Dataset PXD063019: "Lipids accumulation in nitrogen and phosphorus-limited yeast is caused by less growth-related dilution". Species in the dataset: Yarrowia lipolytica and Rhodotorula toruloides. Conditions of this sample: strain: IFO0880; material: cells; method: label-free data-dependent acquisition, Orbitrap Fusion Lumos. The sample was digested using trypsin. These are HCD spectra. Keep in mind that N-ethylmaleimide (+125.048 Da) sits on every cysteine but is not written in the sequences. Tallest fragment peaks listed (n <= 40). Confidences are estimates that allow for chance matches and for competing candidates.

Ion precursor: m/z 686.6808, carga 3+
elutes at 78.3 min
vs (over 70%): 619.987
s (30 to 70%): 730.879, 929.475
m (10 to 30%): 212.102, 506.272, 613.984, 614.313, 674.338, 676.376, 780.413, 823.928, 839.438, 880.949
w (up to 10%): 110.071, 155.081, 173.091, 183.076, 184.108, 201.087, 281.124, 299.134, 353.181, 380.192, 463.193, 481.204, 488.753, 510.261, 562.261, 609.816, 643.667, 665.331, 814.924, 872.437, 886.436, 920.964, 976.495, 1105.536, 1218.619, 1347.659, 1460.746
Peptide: EAPNSVLELEHYGLPFSR (prob. 0.99)
Calculated mass: 2057.0218 Da; Intensity explained: 88%; Bond coverage: 13 of 17; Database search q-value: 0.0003; Measured neutral mass: 2057.021 Da; Order not shown by the fragments: G13-L14, P15-R18
Fragment assignments: {"imm(H)": 110.071, "a(2)": 173.091, "b(2)-18": 183.076, "int PN-28": 184.108, "b(2)": 201.087, "int PN": 212.102, "int PNS-18": 281.124, "int PNS": 299.134, "int LEH": 380.192, "b(5)-18": 481.204, "y(8)^2+": 488.753, "y(4)": 506.272, "y(10)^2+": 609.816, "y(16)^3+": 619.987, "y(17)^3+": 643.667, "y(11)-18^2+": 665.331, "y(11)^2+": 674.338, "y(6)": 676.376, "y(12)^2+": 730.879, "y(13)^2+": 780.413, "y(14)-18^2+": 814.924, "y(14)^2+": 823.928, "y(7)": 839.438, "y(15)-17^2+": 872.437, "y(15)^2+": 880.949, "y(16)-17^2+": 920.964, "y(16)^2+": 929.475, "y(8)": 976.495, "y(9)": 1105.536, "y(10)": 1218.619, "y(11)": 1347.659, "y(12)": 1460.746}